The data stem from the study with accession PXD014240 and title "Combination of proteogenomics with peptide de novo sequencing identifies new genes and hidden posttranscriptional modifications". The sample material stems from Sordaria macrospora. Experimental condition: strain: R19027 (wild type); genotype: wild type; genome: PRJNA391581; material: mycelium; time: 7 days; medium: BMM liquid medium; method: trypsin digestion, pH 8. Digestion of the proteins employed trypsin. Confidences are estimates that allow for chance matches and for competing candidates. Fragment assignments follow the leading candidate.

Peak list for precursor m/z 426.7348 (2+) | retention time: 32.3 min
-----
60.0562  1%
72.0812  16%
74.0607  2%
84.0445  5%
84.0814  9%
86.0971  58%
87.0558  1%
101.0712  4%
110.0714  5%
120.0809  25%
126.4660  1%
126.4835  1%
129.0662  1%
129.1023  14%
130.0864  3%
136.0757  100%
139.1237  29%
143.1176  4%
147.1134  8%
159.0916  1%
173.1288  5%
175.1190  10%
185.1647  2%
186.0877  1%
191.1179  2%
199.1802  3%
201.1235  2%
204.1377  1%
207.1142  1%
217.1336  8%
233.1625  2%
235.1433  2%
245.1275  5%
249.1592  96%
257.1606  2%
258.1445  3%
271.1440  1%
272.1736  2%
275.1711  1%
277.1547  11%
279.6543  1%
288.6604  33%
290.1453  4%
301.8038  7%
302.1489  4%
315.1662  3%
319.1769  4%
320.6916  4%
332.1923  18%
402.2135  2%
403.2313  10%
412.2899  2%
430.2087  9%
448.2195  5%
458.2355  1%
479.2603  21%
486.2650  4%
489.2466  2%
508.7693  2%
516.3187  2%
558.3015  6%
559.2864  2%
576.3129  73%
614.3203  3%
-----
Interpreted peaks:
  147.1134 y1+ +K
  275.1711 y2+ +Q
  332.1923 y3+ +G
  479.2603 y4+ +F
  576.3129 y5+ +P
  288.6604 y5++
  277.1547 b2+ +YL
  129.1023 y1-H2O+
  130.0864 y1-NH3+
  257.1606 y2-H2O+
  258.1445 y2-NH3+
  315.1662 y3-NH3+
  559.2864 y5-NH3+
  249.1592 a2+
  186.0877 int GQ
  217.1336 int PF-CO
  245.1275 int PF
  302.1489 int PFG
  430.2087 int PFGQ
  84.0445 Imm-Q-NH3
  84.0814 Imm-K-NH3
  86.0971 Imm-L/I
  101.0712 Imm-Q
  120.0809 Imm-F
  136.0757 Imm-Y
Suggested sequence: YLPFGQK
Match confidence: very strong, 99%
Matched intensity: 77%; Bonds covered: 5 of 6; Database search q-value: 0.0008; Protein: Thioesterase domain-containing protein (SMACR_03916, A0A8S8ZW03); Measured neutral mass: 851.455 Da; Residues whose order the peaks leave open: Y1-L2